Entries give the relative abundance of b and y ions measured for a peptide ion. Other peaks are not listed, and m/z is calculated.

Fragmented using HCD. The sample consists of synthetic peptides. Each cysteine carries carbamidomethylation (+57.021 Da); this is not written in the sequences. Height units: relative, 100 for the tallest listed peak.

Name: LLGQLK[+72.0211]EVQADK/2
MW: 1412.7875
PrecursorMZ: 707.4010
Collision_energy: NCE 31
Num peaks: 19
147.113 100 y1+
227.175 75 b2+
262.140 63 y2+
284.197 12 b3+
333.177 40 y3+
345.177 2 y6++
461.235 43 y4+
501.777 4 y8++
560.304 40 y5+
594.317 13 y10++
650.859 2 y11++
689.346 92 y6+
725.456 2 b6+
854.498 19 b7+
889.463 64 y7+
1002.547 56 y8+
1130.605 5 y9+
1187.627 59 y10+
1300.711 1 y11+

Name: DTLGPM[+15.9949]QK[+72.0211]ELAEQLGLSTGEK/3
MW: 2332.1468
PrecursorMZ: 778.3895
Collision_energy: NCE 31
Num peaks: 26
147.113 22 y1+
217.082 10 b2+
330.166 18 b3+
333.177 23 y3+
387.187 14 b4+
402.727 5 y8++
434.225 22 y4+
521.257 48 y5+
544.750 13 b9++
601.292 27 b10++
631.276 14 b6+
634.341 5 y6+
636.811 9 b11++
691.362 100 y7+
701.332 5 b12++
759.334 8 b7+
804.446 43 y8+
932.505 23 y9+
959.450 12 b8+
973.991 1 y17++
1002.501 19 y18++
1029.507 19 b19++
1061.547 23 y10+
1088.493 19 b9+
1132.584 22 y11+
1201.577 5 b10+

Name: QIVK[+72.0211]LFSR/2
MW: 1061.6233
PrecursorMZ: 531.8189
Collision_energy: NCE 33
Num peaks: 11
175.119 25 y1+
242.150 12 b2+
262.151 13 y2+
341.218 5 b3+
361.713 5 y5++
409.219 35 y3+
411.248 9 y6++
522.303 61 y4+
722.420 60 y5+
821.488 100 y6+
934.572 8 y7+

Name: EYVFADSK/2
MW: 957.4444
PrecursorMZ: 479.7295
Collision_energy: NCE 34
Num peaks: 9
147.113 67 y1+
234.145 100 y2+
293.113 15 b2+
349.172 32 y3+
415.208 3 y7++
420.209 45 y4+
567.277 77 y5+
610.287 4 b5+
666.346 32 y6+

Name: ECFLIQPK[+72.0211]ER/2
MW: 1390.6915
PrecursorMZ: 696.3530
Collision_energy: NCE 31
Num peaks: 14
175.119 87 y1+
290.081 1 b2+
304.162 22 y2+
365.198 3 y5++
421.740 2 y6++
437.149 1 b3+
504.278 10 y3+
601.330 100 y4+
631.832 1 y9++
729.389 78 y5+
842.473 87 y6+
888.428 2 b7+
955.557 33 y7+
1102.625 28 y8+